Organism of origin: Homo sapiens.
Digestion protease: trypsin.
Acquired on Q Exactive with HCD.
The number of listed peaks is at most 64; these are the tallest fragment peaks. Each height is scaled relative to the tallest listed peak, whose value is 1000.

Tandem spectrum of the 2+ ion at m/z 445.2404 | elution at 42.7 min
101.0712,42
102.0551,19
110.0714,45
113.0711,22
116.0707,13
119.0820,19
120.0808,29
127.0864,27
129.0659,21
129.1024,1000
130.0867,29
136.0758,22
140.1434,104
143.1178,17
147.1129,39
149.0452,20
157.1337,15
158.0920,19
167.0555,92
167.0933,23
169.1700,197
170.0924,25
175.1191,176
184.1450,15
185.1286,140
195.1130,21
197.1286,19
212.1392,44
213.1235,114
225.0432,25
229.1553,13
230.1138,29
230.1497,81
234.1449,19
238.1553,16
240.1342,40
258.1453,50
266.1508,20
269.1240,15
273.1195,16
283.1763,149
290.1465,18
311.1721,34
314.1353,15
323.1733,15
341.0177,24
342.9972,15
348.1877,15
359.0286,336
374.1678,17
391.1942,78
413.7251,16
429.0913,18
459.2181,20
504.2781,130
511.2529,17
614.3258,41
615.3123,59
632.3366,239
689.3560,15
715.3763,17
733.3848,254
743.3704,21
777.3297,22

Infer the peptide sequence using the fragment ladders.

The neutral mass is 888.466 Da for the 2+ precursor at m/z 445.2404.

From a start of water plus a proton (19.018), the y ions read from the C-terminal end:
y1 175.1191: +156.1013 = R
y2 290.1465: +115.0274 = D
y3 391.1942: +101.0477 = T
y4 504.2781: +113.0839 = L/I
y5 632.3366: +128.0585 = Q
y6 733.3848: +101.0482 = T
From the last y ion up to MH+: 156.09 = V with the terminal +57.02

The matching peptide is [+57.0215]-VTQLTDR; 888.466 Da is its calculated mass. The masses do not tell L from I, so that choice is not read from the ladders.

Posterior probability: 0.85
Ions assigned:
* 101.0712 = imm(Q)
* 129.1024 = a1
* 158.0920 = y1-NH3
* 175.1191 = y1
* 230.1138 = TQ internal
* 230.1497 = a2
* 240.1342 = b2-H2O
* 258.1453 = b2
* 273.1195 = y2-NH3
* 290.1465 = y2
* 374.1678 = y3-NH3
* 391.1942 = y3
* 504.2781 = y4
* 614.3258 = y5-H2O
* 615.3123 = y5-NH3
* 632.3366 = y5
* 733.3848 = y6